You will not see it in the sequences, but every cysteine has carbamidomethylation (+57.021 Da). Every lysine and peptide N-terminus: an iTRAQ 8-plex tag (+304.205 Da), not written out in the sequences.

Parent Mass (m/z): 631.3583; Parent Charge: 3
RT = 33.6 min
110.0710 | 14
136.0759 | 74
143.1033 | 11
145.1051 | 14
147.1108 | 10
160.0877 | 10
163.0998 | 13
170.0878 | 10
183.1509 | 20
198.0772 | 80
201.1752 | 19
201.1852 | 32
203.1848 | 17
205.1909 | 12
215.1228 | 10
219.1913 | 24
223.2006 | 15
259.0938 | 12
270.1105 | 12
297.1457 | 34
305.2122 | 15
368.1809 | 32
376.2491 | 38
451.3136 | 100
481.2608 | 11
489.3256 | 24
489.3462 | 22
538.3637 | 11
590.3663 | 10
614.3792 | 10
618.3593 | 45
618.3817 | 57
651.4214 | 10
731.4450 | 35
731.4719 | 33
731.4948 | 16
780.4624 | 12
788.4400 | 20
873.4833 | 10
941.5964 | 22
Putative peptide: ALELPLYSSYK - 99%
Modifications: only the fixed ones; Elemental formula: C75[13C]14H142N18[15N]2O24; Calculated monoisotopic mass: 1891.0916 Da; Backbone bonds with an ion: 8 of 10
Fragment ions:
110.0710 | 14 (?)
136.0759 | 74 (immonium Y)
143.1033 | 11 (?)
145.1051 | 14 (?)
147.1108 | 10 (?)
160.0877 | 10 (?)
163.0998 | 13 (?)
170.0878 | 10 (?)
183.1509 | 20 (?)
198.0772 | 80 (?)
201.1752 | 19 (?)
201.1852 | 32 (?)
203.1848 | 17 (?)
205.1909 | 12 (?)
215.1228 | 10 (?)
219.1913 | 24 (?)
223.2006 | 15 (?)
259.0938 | 12 (?)
270.1105 | 12 (?)
297.1457 | 34 (?)
305.2122 | 15 (cleaved tag)
368.1809 | 32 (?)
376.2491 | 38 (b1+)
451.3136 | 100 (y1+)
481.2608 | 11 (?)
489.3256 | 24 (b2+)
489.3462 | 22 (?)
538.3637 | 11 (?)
590.3663 | 10 (?)
614.3792 | 10 (y2+)
618.3593 | 45 (?)
618.3817 | 57 (b3+)
651.4214 | 10 (?)
731.4450 | 35 (?)
731.4719 | 33 (b4+)
731.4948 | 16 (?)
780.4624 | 12 (?)
788.4400 | 20 (y4+)
873.4833 | 10 (?)
941.5964 | 22 (b6+)

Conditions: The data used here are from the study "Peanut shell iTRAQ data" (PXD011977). The specimen is from Arachis hypogaea. Experimental condition: run type: fraction series; material: shell; extract: high-pH reversed-phase peptide fraction; itraq channels: mixed treatment conditions. For digestion, trypsin was used. For these measurements the instrument was TripleTOF 5600.